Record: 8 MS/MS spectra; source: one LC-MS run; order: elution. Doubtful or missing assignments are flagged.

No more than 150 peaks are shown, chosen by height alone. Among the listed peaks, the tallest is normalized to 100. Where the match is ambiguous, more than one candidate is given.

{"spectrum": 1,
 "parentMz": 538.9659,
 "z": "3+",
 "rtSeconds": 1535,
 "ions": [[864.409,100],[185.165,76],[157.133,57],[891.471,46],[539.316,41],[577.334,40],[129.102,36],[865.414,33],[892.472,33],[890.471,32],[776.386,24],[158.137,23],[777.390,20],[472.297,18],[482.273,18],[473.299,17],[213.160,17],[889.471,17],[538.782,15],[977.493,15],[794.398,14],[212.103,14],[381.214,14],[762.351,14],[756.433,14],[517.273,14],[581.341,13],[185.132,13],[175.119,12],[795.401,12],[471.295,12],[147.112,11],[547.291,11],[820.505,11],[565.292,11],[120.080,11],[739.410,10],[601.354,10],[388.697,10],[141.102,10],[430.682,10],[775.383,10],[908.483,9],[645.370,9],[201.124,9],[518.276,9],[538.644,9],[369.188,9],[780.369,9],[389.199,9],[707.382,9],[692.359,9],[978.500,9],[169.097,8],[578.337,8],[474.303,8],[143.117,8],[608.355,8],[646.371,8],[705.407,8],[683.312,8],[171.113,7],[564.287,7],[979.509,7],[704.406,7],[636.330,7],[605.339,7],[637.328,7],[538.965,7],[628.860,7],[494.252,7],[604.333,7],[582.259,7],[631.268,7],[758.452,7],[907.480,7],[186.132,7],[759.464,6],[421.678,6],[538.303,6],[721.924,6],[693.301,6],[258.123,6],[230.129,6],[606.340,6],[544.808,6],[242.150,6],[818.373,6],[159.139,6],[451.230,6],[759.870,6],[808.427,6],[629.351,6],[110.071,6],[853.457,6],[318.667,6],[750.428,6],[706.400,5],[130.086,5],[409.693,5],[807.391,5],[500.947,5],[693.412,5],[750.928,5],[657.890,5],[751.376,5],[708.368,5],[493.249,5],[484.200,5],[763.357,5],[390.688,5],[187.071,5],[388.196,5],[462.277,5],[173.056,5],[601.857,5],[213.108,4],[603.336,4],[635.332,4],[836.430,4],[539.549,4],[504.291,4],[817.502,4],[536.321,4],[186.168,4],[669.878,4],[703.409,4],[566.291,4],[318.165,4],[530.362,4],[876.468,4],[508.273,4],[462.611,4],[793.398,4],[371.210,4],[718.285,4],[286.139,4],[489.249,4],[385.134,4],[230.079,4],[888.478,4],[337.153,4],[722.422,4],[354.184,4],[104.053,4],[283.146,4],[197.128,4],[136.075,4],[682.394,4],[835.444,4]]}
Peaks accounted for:
  147.112 y_1
  337.153 y_3
  547.291 y_5
  544.808 y_10++
  601.354 y_11++
  657.890 y_12++
  693.412 y_13++
  462.611 y_13+++
  721.924 y_14++
  750.428 y_15++
  173.056 b_2
  230.079 b_3
  129.102 y_1-H2O
  130.086 y_1-NH3
  538.965 p+++
  601.857 y_11++ M+1
  722.422 y_14++ M+1
  750.928 y_15++ M+1
Peptide: N(deam)GGAILGKDKLPISCK
Reliability: moderate

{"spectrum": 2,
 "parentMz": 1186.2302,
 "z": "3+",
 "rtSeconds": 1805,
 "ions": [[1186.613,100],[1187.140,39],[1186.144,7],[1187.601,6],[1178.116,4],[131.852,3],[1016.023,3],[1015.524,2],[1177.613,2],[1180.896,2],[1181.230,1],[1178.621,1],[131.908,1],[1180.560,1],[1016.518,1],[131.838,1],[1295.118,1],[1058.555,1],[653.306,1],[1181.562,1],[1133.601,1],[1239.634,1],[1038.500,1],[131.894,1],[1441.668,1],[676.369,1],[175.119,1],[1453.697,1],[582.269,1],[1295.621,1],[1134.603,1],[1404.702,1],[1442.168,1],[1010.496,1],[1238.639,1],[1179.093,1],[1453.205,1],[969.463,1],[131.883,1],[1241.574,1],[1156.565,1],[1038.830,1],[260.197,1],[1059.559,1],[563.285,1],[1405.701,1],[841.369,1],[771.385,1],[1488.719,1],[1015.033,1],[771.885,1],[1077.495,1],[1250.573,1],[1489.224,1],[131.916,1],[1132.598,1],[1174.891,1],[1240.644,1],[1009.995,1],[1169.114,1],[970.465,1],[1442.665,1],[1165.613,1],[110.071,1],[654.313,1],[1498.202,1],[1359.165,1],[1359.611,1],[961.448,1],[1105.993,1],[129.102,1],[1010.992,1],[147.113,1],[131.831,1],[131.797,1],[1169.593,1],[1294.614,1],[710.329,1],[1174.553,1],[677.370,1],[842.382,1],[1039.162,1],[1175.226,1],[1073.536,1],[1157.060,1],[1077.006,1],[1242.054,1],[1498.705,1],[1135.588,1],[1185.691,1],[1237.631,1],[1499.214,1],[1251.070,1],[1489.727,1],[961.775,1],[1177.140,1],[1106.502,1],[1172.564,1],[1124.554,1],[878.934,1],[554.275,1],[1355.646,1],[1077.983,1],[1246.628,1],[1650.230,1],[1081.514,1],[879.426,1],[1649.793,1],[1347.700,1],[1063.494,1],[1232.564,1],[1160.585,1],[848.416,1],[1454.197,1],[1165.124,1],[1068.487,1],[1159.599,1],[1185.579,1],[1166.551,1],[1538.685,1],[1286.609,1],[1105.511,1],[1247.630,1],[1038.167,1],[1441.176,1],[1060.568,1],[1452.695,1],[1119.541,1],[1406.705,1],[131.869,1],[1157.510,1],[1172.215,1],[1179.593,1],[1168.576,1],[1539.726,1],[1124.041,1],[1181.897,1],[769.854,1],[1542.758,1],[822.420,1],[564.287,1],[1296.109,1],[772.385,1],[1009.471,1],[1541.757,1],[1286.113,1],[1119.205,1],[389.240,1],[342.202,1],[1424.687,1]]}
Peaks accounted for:
  147.113 y_1
  260.197 y_2
  389.240 y_3
  563.285 y_4
  676.369 y_5
  848.416 y_7
  1058.555 y_9
  1159.599 y_10
  1246.628 y_11
  1404.702 y_13
  1541.757 y_14
  771.385 y_14++
  878.934 y_16++
  1009.995 y_18++
  1124.041 y_20++
  1294.614 y_23++
  1452.695 y_26++
  582.269 b_5
  653.306 b_6
  710.329 b_7
  841.369 b_8
  969.463 b_9
  1538.685 b_14
  769.854 b_14++
  1105.511 b_20++
  1441.176 b_27++
  129.102 y_1-H2O
  1172.564 y_21-H2O++
  1286.113 y_23-NH3++
  1068.487 b_19-NH3++
  554.275 a_5
  1180.560 p-NH3+++
  110.071 imm H
  564.287 y_4 M+1
  654.313 b_6 M+1
  677.370 y_5 M+1
  771.885 y_14++ M+1
  772.385 y_14++ M+2
  970.465 b_9 M+1
  1010.496 y_18++ M+1
  1010.992 y_18++ M+2
  1059.559 y_9 M+1
  1060.568 y_9 M+2
  1180.896 p-NH3+++ M+1
  1181.230 p-NH3+++ M+2
  1181.562 p-NH3+++ M+3
  1247.630 y_11 M+1
  1286.609 y_23-NH3++ M+1
  1295.118 y_23++ M+1
  1295.621 y_23++ M+2
  1405.701 y_13 M+1
  1406.705 y_13 M+2
  1453.205 y_26++ M+1
  1453.697 y_26++ M+2
  1454.197 y_26++ M+3
  1542.758 y_14 M+1
Peptide: MALEHAGMKPEDIDYVNTHGTSTPLGDIC(pam)EIK
Reliability: strong
Monoisotopic mass: 3555.6684 Da | Source protein: 3-oxoacyl-[acyl-carrier-protein] synthase 2 (Amuc_1327, B2UKM8) | Protein's organism: Akkermansia muciniphila

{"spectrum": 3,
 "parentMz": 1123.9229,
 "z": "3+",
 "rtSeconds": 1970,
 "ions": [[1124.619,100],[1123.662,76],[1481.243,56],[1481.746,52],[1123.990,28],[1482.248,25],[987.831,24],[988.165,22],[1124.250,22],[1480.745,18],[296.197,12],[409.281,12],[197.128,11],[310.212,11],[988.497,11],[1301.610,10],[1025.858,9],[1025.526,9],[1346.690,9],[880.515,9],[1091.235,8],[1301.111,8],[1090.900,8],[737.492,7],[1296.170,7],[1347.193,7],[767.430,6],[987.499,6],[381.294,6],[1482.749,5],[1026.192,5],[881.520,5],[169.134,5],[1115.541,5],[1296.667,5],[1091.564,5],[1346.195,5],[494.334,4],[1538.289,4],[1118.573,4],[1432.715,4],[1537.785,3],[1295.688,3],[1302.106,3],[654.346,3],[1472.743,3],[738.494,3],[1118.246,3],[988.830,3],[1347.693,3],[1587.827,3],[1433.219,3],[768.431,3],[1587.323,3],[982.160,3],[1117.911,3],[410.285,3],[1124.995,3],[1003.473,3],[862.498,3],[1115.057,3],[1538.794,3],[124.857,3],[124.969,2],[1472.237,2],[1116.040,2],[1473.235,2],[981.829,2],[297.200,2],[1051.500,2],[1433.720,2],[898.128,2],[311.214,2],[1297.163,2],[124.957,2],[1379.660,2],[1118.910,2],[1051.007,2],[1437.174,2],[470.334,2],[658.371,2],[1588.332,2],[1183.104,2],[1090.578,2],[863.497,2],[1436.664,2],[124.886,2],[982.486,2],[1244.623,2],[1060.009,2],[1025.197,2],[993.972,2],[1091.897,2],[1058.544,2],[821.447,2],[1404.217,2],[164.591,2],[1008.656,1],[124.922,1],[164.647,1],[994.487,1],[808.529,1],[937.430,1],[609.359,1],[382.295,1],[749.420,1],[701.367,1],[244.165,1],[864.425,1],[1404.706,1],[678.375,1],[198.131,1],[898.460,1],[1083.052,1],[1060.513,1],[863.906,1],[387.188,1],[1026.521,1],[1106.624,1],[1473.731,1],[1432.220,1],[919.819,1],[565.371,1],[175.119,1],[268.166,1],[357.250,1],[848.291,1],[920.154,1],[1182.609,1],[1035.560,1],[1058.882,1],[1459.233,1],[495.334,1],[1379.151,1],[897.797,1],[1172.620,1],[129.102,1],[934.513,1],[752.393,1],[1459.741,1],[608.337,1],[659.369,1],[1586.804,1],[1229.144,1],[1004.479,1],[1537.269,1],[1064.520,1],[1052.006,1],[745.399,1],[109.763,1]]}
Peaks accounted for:
  175.119 y_1
  658.371 y_6
  821.447 y_7
  934.513 y_8
  1035.560 y_9
  1172.620 y_10
  1182.609 y_20++
  1295.688 y_22++
  1346.195 y_23++
  1432.220 y_25++
  1480.745 y_26++
  1537.269 y_27++
  1586.804 y_28++
  197.128 b_2
  296.197 b_3
  409.281 b_4
  678.375 b_7
  1472.237 y_26-NH3++
  987.499 b_10-H2O
  1025.526 b_19-H2O++
  169.134 a_2
  1117.911 p-NH3+++
  268.166 LPG internal
  310.212 PVL internal
  198.131 b_2 M+1
  297.200 b_3 M+1
  311.214 PVL internal M+1
  410.285 b_4 M+1
  659.369 y_6 M+1
  988.497 b_10-H2O M+1
  1118.246 p-NH3+++ M+1
  1118.573 p-NH3+++ M+2
  1118.910 p-NH3+++ M+3
  1183.104 y_20++ M+1
  1346.690 y_23++ M+1
  1347.193 y_23++ M+2
  1347.693 y_23++ M+3
  1432.715 y_25++ M+1
  1433.219 y_25++ M+2
  1433.720 y_25++ M+3
  1472.743 y_26-NH3++ M+1
  1473.235 y_26-NH3++ M+2
  1473.731 y_26-NH3++ M+3
  1481.243 y_26++ M+1
  1481.746 y_26++ M+2
  1482.248 y_26++ M+3
Peptide: VPVLPGDTPESLHARIQEQEHTLYPAMIAR with an M+1 precursor
Reliability: very weak
Other candidates: VPVLPGDTPESLHARIQEQ(deam)EHTLYPAMIAR [very weak]; VPVLPGDTPESLHARIQ(deam)EQEHTLYPAMIAR [very weak]
Source protein: Phosphoribosylglycinamide formyltransferase (purN, B2URM1) | Protein's organism: Akkermansia muciniphila

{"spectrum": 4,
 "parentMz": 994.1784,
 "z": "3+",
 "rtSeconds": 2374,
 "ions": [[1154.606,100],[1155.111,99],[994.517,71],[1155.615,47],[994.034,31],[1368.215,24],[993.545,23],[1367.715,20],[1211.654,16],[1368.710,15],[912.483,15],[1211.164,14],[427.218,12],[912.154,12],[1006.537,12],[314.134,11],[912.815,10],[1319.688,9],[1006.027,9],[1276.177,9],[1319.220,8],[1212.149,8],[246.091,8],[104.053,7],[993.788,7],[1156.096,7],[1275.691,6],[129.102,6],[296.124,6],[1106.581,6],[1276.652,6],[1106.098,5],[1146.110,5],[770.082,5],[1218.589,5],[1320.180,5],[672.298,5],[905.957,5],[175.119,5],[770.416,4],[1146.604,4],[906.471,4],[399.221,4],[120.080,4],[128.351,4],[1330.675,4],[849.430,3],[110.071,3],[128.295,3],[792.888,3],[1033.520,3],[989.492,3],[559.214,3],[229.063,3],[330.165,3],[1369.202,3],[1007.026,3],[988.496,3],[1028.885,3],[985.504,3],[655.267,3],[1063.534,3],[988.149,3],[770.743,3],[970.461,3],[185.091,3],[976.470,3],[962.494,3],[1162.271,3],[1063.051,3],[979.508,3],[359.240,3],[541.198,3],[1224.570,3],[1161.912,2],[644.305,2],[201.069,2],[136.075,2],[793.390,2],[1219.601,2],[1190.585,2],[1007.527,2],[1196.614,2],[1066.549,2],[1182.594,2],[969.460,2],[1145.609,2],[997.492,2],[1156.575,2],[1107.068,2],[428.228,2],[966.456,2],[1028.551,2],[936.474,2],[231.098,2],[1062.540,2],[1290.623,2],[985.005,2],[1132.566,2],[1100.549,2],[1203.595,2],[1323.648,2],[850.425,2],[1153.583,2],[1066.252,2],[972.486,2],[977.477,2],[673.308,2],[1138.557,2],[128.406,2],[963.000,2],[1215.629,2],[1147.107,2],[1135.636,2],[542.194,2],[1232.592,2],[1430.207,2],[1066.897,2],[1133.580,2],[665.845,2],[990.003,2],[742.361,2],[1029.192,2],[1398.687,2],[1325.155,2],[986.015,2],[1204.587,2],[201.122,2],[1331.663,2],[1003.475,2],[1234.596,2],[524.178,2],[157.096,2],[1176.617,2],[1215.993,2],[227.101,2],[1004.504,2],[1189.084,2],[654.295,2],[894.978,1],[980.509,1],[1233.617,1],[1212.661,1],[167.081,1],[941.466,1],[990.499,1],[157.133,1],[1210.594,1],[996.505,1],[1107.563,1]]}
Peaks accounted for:
  175.119 y_1
  359.240 y_3
  742.361 y_13++
  792.888 y_14++
  849.430 y_15++
  905.957 y_16++
  1006.027 y_18++
  1106.098 y_20++
  1154.606 y_21++
  1211.164 y_22++
  1275.691 y_23++
  1319.220 y_24++
  1367.715 y_25++
  912.154 y_25+++
  246.091 b_2
  559.214 b_5
  672.298 b_6
  969.460 b_9
  1028.551 y_9-H2O
  1145.609 y_21-H2O++
  1146.110 y_21-NH3++
  229.063 b_2-NH3
  541.198 b_5-H2O
  542.194 b_5-NH3
  654.295 b_6-H2O
  655.267 b_6-NH3
  644.305 a_6
  988.149 p-NH3+++
  157.096 PS-CO internal
  167.081 PS-H2O internal
  185.091 PS internal
  201.122 SI internal
  296.124 PSE-H2O internal
  314.134 PSE internal
  330.165 SEL internal
  427.218 PSEL internal
  104.053 imm M
  110.071 imm H
  793.390 y_14++ M+1
  912.483 y_25+++ M+1
  912.815 y_25+++ M+2
  970.461 b_9 M+1
  1006.537 y_18++ M+1
  1146.604 y_21-NH3++ M+1
  1147.107 y_21-NH3++ M+2
  1155.111 y_21++ M+1
  1155.615 y_21++ M+2
  1368.215 y_25++ M+1
  1368.710 y_25++ M+2
  1369.202 y_25++ M+3
Peptide: MNPSELPSISIILTGHNEESSIRDAIR with an M+1 precursor
Reliability: very strong
Monoisotopic mass: 2978.5131 Da | Source protein: Glycosyl transferase family 2 (Amuc_0632, B2UPJ2) | Protein's organism: Akkermansia muciniphila

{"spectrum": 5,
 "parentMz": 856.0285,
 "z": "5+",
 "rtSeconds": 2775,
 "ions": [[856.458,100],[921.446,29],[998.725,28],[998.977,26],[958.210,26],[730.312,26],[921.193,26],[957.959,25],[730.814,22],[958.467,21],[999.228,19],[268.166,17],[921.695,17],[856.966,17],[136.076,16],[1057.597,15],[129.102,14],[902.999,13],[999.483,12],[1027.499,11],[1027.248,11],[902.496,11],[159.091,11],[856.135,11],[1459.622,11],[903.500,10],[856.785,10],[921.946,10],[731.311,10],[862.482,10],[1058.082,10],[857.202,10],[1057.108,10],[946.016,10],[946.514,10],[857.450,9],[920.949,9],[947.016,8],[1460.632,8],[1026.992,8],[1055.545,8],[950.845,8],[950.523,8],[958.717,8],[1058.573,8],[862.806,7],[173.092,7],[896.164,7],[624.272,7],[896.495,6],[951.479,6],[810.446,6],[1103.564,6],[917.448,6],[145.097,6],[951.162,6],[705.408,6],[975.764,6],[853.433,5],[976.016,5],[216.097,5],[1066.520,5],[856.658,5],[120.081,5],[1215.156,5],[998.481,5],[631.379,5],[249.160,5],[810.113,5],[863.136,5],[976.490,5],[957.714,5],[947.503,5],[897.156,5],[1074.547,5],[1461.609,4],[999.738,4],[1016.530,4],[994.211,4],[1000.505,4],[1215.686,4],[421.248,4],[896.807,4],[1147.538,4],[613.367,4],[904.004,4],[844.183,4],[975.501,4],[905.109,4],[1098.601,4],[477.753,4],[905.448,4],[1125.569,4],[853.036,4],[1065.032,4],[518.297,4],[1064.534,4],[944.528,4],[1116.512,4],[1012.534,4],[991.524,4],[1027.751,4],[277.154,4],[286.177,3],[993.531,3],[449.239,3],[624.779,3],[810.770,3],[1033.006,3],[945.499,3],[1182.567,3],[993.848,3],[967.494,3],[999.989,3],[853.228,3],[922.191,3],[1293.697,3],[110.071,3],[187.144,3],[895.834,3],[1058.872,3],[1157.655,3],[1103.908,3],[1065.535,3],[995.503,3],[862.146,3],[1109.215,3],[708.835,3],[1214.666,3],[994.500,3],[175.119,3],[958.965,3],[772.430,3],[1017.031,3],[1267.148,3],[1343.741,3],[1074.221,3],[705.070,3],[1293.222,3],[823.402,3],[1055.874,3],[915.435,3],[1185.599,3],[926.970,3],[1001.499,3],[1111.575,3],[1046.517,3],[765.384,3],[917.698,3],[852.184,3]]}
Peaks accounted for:
  175.119 y_1
  1098.601 y_9
  705.408 y_12++
  902.496 y_15++
  1057.108 y_18++
  705.070 y_18+++
  1214.666 y_21++
  810.113 y_21+++
  862.146 y_23+++
  895.834 y_24+++
  950.523 y_16-NH3++
  110.071 imm H
  120.081 imm F
  136.076 imm Y
  159.091 imm W
  810.446 y_21+++ M+1
  862.482 y_23+++ M+1
  896.164 y_24+++ M+1
  896.495 y_24+++ M+2
  902.999 y_15++ M+1
  903.500 y_15++ M+2
  904.004 y_15++ M+3
Peptide: NDDEYAYVAAWEYTGVDSLPVLHKEPLTFENVHLAIR with an M+1 precursor
Reliability: weak

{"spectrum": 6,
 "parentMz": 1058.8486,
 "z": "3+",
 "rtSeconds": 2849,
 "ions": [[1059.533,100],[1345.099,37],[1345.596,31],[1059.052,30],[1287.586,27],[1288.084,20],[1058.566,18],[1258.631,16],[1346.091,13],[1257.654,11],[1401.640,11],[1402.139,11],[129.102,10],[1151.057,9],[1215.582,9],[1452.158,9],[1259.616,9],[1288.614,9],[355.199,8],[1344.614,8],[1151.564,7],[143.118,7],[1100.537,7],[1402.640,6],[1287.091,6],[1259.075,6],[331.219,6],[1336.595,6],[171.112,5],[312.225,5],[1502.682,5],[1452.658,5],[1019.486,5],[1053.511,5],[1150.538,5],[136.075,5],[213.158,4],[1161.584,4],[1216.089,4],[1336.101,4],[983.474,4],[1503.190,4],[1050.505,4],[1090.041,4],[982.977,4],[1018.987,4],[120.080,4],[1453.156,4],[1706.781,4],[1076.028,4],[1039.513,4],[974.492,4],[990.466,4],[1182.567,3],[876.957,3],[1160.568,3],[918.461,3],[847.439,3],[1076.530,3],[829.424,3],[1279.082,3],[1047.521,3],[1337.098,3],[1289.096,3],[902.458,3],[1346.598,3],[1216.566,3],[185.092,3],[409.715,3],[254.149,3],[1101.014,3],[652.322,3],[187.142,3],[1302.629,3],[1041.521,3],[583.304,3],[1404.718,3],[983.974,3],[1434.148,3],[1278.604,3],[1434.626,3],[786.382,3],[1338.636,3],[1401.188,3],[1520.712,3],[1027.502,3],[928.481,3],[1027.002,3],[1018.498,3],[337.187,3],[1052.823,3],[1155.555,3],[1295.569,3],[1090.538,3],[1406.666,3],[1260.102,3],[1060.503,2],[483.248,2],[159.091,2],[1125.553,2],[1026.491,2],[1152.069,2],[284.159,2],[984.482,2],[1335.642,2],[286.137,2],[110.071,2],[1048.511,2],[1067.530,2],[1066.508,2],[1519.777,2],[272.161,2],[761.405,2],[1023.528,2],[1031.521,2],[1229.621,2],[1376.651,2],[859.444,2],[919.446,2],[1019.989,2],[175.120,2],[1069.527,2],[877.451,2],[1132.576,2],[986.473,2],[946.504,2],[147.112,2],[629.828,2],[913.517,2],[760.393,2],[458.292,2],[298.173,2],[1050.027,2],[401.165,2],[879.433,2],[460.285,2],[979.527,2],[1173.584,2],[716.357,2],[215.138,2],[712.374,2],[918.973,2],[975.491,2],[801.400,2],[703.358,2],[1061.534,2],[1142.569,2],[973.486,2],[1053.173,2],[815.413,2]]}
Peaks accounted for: no assignments
Peptide: no confident match

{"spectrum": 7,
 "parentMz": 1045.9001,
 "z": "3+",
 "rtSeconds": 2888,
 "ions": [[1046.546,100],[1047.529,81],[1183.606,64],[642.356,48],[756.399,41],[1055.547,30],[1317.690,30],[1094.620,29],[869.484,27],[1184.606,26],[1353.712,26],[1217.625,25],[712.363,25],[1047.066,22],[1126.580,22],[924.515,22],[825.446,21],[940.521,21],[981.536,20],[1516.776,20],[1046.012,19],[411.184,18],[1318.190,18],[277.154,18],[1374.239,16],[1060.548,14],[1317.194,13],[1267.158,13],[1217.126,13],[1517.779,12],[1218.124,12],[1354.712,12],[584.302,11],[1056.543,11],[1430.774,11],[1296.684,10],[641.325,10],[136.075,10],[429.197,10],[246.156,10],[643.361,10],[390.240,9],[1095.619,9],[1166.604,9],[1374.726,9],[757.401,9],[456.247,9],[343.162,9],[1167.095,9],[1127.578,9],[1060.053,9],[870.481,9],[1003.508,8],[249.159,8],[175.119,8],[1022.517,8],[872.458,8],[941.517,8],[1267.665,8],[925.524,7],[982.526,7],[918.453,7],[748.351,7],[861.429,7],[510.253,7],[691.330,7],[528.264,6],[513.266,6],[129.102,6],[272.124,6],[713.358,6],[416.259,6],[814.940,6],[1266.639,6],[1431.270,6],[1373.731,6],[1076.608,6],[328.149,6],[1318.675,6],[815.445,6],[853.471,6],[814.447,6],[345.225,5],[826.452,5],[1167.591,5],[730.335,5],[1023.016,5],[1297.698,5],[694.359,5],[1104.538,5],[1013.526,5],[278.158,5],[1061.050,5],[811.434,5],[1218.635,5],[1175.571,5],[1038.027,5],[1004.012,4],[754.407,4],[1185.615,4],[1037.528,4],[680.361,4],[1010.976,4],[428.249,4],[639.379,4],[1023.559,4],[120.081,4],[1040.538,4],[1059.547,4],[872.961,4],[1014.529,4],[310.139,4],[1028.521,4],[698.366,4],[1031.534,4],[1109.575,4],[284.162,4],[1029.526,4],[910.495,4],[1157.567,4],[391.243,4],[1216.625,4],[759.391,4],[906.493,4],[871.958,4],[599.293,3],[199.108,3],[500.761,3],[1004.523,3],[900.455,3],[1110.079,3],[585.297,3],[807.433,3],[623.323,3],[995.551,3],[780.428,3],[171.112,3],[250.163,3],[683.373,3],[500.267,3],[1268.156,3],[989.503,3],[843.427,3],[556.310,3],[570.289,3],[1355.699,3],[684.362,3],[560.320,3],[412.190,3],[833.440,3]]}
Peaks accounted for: no assignments
Peptide: unassigned

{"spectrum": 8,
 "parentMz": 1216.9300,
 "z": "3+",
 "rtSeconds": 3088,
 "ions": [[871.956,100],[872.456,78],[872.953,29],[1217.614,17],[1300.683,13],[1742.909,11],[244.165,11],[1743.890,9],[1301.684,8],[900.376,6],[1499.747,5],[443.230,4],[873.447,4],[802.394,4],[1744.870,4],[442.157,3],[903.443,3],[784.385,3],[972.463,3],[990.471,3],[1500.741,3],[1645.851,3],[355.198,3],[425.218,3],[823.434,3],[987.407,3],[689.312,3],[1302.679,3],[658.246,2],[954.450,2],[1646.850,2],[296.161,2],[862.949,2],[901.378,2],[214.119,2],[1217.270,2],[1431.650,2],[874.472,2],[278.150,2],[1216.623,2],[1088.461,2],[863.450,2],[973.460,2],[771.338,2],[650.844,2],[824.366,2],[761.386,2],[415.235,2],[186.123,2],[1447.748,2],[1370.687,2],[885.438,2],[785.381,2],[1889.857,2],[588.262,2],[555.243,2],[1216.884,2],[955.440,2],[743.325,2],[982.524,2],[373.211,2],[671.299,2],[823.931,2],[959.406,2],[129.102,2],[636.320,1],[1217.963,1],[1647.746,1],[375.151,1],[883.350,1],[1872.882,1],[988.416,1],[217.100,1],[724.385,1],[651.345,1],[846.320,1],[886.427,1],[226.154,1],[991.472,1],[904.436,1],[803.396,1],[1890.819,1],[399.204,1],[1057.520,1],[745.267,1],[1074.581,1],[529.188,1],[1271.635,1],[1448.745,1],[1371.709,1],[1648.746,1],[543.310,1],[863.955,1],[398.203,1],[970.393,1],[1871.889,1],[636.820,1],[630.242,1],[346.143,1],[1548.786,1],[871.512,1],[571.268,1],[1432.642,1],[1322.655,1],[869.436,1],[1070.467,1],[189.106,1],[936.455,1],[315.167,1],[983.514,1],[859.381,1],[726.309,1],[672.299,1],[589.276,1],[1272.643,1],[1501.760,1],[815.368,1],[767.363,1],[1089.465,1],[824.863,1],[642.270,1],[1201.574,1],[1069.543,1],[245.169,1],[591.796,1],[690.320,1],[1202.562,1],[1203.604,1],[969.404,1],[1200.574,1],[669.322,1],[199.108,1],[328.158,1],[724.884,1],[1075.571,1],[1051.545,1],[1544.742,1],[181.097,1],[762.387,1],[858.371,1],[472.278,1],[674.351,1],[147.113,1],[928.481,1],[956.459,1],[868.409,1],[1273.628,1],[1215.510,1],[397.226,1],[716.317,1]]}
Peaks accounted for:
  147.113 y_1
  244.165 y_2
  373.211 y_3
  472.278 y_4
  543.310 y_5
  674.351 y_6
  761.386 y_7
  874.472 y_8
  1074.581 y_10
  1300.683 y_12
  650.844 y_12++
  1447.748 y_13
  724.385 y_13++
  1548.786 y_14
  1645.851 y_15
  823.434 y_15++
  1742.909 y_16
  871.956 y_16++
  214.119 b_2
  315.167 b_3
  588.262 b_6
  689.312 b_7
  802.394 b_8
  903.443 b_9
  990.471 b_10
  129.102 y_1-H2O
  226.154 y_2-H2O
  355.198 y_3-H2O
  862.949 y_16-H2O++
  398.203 b_4-H2O
  671.299 b_7-H2O
  784.385 b_8-H2O
  885.438 b_9-H2O
  972.463 b_10-H2O
  186.123 a_2
  181.097 PT-H2O internal
  189.106 IC-CO internal
  199.108 PT internal
  217.100 IC internal
  278.150 PPT-H2O internal
  296.161 PPT internal
  346.143 CLE internal
  375.151 TTGD internal
  443.230 PPTF internal
  669.322 PPTFPE internal
  245.169 y_2 M+1
  651.345 y_12++ M+1
  672.299 b_7-H2O M+1
  690.320 b_7 M+1
  724.884 y_13++ M+1
  762.387 y_7 M+1
  785.381 b_8-H2O M+1
  803.396 b_8 M+1
  823.931 y_15++ M+1
  863.450 y_16-H2O++ M+1
  863.955 y_16-H2O++ M+2
  872.456 y_16++ M+1
  872.953 y_16++ M+2
  873.447 y_16++ M+3
  973.460 b_10-H2O M+1
  991.472 b_10 M+1
  1301.684 y_12 M+1
  1302.679 y_12 M+2
  1448.745 y_13 M+1
  1646.850 y_15 M+1
Peptide: NVTTGDTITSP(ox)DNDICLEPPTFPETVISMAVEPK with an M+1 precursor
Reliability: strong
Monoisotopic mass: 3646.7270 Da | Source protein: Elongation factor G (fusA, B2UMU2) | Protein's organism: Akkermansia muciniphila

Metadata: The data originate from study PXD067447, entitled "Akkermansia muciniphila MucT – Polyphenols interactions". The sample under study is from Akkermansia muciniphila ATCC BAA-835. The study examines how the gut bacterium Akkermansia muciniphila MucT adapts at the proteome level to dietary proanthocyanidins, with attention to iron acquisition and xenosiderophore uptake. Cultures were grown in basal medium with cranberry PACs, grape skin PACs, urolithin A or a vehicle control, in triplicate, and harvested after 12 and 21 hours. The sample: strain: MucT (ATCC BAA-835); material: cells; medium: basal medium; treatment: vehicle control; time: 21 h. The proteins underwent trypsin digestion. The measurements used Orbitrap Exploris 480 as the mass spectrometer and HCD for fragmentation.